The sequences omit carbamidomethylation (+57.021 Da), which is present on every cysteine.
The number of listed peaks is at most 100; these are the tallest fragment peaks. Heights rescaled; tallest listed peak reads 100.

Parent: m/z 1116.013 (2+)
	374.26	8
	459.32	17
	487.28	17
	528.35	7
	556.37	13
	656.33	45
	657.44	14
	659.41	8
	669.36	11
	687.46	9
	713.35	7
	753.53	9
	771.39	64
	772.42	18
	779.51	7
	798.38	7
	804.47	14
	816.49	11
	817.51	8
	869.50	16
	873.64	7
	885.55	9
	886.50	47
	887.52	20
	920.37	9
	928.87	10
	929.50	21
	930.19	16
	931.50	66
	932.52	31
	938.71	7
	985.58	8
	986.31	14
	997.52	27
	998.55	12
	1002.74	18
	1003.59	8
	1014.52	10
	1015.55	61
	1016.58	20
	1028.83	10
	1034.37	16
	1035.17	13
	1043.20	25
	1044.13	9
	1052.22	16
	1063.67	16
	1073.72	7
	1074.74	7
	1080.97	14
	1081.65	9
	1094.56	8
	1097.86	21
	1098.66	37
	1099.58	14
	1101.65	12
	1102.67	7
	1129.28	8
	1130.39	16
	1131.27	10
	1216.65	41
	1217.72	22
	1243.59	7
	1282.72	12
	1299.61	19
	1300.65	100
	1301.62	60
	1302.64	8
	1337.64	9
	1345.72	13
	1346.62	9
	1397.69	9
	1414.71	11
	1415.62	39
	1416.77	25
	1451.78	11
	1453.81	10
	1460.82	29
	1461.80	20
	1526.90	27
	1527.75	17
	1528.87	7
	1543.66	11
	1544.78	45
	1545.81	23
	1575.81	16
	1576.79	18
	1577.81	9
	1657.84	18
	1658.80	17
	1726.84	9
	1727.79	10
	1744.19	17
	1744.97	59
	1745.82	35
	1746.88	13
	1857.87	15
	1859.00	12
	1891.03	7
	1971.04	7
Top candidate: YPIISIEDGLDEN(deam)DWEGHK (0.99)
Mods: deamidation on N13
Elemental formula: C99H143N23O36
Cleavages seen: 15 of 18
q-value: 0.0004
From protein: Enolase (eno, P37869)
Location: 281-299
Species: Bacillus subtilis
Precursor neutral mass: 2230.011 Da
Stretches of unproven order: Y1-P2, W15-E16, G17-H18
Explained peaks:
- 656.33: y5
- 771.39: y6
- 886.50: y7
- 1015.55: y8
- 1130.39: y9
- 1243.59: y10
- 1300.65: y11
- 1415.62: y12
- 1544.78: y13
- 1657.84: y14
- 1744.97: y15
- 1857.87: y16
- 929.50: y16^2
- 1971.04: y17
- 986.31: y17^2
- 374.26: b3
- 487.28: b4
- 687.46: b6
- 816.49: b7
- 931.50: b8
- 1101.65: b10
- 1216.65: b11
- 1345.72: b12
- 1460.82: b13
- 1575.81: b14
- 1891.03: b16
- 1043.20: b18^2
- 753.53: y6-18
- 869.50: y7-17
- 997.52: y8-18
- 1282.72: y11-18
- 1397.69: y12-18
- 1726.84: y15-18
- 1727.79: y15-17
- 556.37: b5-18
- 669.36: b6-18
- 798.38: b7-18
- 459.32: a4
- 659.41: a6
- 1073.72: a10
- 657.44: y5 M+1
- 772.42: y6 M+1
- 887.52: y7 M+1
- 932.52: b8 M+1
- 998.55: y8-18 M+1
- 1016.58: y8 M+1
- 1102.67: b10 M+1
- 1131.27: y9 M+1
- 1217.72: b11 M+1
- 1301.62: y11 M+1
- 1346.62: b12 M+1
- 1416.77: y12 M+1
- 1461.80: b13 M+1
- 1545.81: y13 M+1
- 1576.79: b14 M+1
- 1658.80: y14 M+1
- 1745.82: y15 M+1
- 1859.00: y16 M+1

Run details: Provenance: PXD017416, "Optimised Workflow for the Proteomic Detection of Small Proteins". The sample was sourced from Bacillus subtilis subsp. subtilis str. 168. Recorded for this sample: strain: 168 trp+; material: cells (intracellular proteins); extract: Lys-C digest; method: LTQ Orbitrap Elite, CID. Fragmentation: CID. Fragment m/z values are accurate only to about 0.5.